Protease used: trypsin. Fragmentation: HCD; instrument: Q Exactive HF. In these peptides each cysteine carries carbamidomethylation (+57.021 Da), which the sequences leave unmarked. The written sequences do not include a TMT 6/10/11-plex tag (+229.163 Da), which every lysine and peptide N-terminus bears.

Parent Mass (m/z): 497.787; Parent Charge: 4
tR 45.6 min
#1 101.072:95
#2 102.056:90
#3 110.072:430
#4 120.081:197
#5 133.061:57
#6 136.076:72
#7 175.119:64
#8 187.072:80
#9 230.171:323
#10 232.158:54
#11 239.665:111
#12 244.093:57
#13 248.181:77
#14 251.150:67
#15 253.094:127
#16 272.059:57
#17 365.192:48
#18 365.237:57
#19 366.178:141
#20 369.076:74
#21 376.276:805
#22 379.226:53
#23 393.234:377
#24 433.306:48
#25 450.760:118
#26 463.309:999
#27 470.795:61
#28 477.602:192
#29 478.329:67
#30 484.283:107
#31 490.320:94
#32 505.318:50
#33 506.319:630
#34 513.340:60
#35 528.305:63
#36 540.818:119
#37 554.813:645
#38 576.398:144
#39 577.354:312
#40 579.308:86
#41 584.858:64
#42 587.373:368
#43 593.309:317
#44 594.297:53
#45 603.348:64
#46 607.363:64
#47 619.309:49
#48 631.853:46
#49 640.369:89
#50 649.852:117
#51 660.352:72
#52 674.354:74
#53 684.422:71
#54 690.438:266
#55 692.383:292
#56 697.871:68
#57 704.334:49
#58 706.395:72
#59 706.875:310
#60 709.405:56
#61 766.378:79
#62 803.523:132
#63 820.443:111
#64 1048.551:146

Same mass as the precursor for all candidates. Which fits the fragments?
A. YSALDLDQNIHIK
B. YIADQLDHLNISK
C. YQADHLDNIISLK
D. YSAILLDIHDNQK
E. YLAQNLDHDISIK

Pick B, YIADQLDHLNISK. b and y ions that find a matching peak: 2 for A, 18 for B, 4 for C, 2 for D and 7 for E.

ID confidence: almost certain, 99%
Peak annotations:
101.072: immonium Q
110.072: immonium H
136.076: immonium Y
187.072: int AD
230.171: cleaved tag
232.158: y2++
244.093: int DQ
251.150: int HL
253.094: int DH
365.192: int HLN
365.237: a1
366.178: int LDH
376.276: y1
393.234: b1
463.309: y2
470.795: y6++
478.329: a2
506.319: b2
528.305: y7++
576.398: y3
577.354: b3
593.309: b8++
640.369: y9-NH3++
649.852: b9++
690.438: y4
692.383: b4
697.871: b10-H2O++
706.395: y10++
706.875: b10++
803.523: y5
820.443: b5
1048.551: b7